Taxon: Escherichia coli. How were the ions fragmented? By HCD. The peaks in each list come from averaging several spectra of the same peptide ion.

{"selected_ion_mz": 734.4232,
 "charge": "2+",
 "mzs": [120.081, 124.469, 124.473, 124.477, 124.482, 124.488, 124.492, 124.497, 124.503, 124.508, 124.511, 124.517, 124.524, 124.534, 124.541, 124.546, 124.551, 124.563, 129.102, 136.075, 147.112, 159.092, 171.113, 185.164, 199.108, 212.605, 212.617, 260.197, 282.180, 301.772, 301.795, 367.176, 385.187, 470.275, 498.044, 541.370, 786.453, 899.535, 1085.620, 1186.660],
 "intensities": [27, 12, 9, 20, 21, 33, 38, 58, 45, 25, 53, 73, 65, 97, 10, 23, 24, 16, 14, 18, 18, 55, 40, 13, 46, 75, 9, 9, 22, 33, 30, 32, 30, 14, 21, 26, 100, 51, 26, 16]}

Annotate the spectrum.
y1+ at 147.112, y2+ at 260.197, y5+ at 541.370, y8+ at 786.453, y9+ at 899.535, y10+ at 1085.620, y11+ at 1186.660, b3+ at 282.180, y1-H2O+ at 129.102, internal-PTW-H2O at 367.176, internal-PTW at 385.187, Imm-W at 159.092

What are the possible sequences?
LAPTWLGGMPAIIK
Est. probability: 0.99